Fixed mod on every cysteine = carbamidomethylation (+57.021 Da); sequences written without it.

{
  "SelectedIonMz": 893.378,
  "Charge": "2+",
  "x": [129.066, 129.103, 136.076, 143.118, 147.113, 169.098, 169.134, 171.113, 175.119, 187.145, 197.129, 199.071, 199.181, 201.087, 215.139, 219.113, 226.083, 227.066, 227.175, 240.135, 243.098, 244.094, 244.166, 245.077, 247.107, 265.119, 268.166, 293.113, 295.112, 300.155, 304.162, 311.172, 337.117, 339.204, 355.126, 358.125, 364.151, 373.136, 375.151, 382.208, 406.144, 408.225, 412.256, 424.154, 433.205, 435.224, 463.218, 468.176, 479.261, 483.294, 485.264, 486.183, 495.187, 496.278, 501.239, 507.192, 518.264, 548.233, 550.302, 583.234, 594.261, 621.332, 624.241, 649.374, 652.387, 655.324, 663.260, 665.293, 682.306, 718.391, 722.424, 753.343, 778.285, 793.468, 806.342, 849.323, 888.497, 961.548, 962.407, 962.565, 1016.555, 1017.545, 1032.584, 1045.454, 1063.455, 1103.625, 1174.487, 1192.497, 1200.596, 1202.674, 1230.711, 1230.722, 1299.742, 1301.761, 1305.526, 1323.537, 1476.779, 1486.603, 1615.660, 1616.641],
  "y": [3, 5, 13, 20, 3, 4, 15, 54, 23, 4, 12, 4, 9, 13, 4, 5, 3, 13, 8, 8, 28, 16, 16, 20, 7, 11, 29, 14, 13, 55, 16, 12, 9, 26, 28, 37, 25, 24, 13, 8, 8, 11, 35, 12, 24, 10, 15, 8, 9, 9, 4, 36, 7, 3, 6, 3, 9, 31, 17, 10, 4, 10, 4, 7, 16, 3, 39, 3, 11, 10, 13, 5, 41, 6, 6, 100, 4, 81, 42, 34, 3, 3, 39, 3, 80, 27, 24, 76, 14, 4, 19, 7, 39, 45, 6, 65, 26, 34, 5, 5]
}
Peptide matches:
1. VAEYMETLADDDEER	almost certain, 99%
Mods: none; Molecular formula: C73H112N18O32S; Calculated mass: 1784.7411 Da; Intensity explained: 50%; Bonds covered: 13 of 14; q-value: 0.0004; Source protein: Large ribosomal subunit protein uL18 C-terminal eukaryotes domain-containing protein (SMACR_05557, A0A8S8ZYM3); Position in protein: 42-56; Species: Sordaria macrospora; Residues whose order the peaks leave open: V1-A2
Assigned peaks:
m/z 136.08: immonium Y
m/z 143.12: a(2)
m/z 171.11: b(2)
m/z 175.12: y(1)
m/z 187.15: internal-TL-CO
m/z 197.13: internal-TL-H2O
m/z 201.09: internal-AE
m/z 215.14: internal-TL
m/z 227.07: internal-DE-H2O
m/z 245.08: internal-DE
m/z 265.12: internal-EY-CO
m/z 293.11: internal-EY
m/z 295.11: internal-YM
m/z 300.16: b(3)
m/z 304.16: y(2)
m/z 364.15: internal-AEY
m/z 406.14: internal-EYM-H2O
m/z 424.15: internal-EYM
m/z 433.21: y(3)
m/z 435.22: a(4)
m/z 463.22: b(4)
m/z 548.23: y(4)
m/z 594.26: b(5)
m/z 663.26: y(5)
m/z 778.29: y(6)
m/z 806.34: b(7)-H2O
m/z 849.32: y(7)
m/z 962.41: y(8)
m/z 1045.45: y(9)-H2O
m/z 1063.46: y(9)
m/z 1174.49: y(10)-H2O
m/z 1192.50: y(10)
m/z 1305.53: y(11)-H2O
m/z 1323.54: y(11)
m/z 1486.60: y(12)

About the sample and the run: Origin (species): Sordaria macrospora. Sample details: material: mycelium; medium: Sordaria Westergaard's medium with 50 nM biotin and 40 mg/L arginine; time: 4 days growth; treatment: biotin boost 10 µM, 30 min; extract: biotin affinity purification (Strep-Tactin). Protease used: trypsin. Which instrument? Q Exactive HF. These are deconvoluted peaks, so an ion of higher charge, the precursor included, can appear at its 1+ m/z.